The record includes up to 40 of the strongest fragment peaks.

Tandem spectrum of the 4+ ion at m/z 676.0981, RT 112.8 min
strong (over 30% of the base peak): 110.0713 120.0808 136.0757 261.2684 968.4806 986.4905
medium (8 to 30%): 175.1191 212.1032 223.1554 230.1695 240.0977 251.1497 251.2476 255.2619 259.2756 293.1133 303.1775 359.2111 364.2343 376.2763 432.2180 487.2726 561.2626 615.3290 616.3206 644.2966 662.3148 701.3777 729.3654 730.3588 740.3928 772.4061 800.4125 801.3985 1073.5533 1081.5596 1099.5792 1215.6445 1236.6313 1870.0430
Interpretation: [+229.1629]-EQQNAFYEILHLPNLTEEQR 99%
Formula: C117[13C]4H186N31[15N]O38; Theoretical neutral mass: 2700.3710 Da; Error: -2.9 ppm; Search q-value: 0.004; Protein: Immunoglobulin G-binding protein A (spa, P38507); Taxon: Staphylococcus aureus; Precursor neutral mass: 2700.363 Da; Stretches of unproven order: F6-L10, P13-L15
Ions assigned:
110.0713,immonium H
120.0808,immonium F
136.0757,immonium Y
175.1191,y1+
212.1032,int(PN)
223.1554,int(LH-CO)
230.1695,intact tag
251.1497,int(LH)
293.1133,int(YE)
303.1775,y2+
359.2111,b1+
364.2343,int(ILH)
432.2180,y3+
487.2726,b2+
561.2626,y4+
615.3290,b3+
644.2966,y5-H2O+
662.3148,y5+
701.3777,a4+
729.3654,b4+
800.4125,b5+
968.4806,y8-H2O+
986.4905,y8+
1081.5596,y9-H2O+
1099.5792,y9+
1236.6313,y10+

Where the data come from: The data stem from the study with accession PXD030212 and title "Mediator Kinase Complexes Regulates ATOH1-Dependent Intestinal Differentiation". The biological material was derived from Mus musculus. Sample details: material: small intestinal organoids. The peptides result from digestion with trypsin. Which instrument? Orbitrap Exploris 480.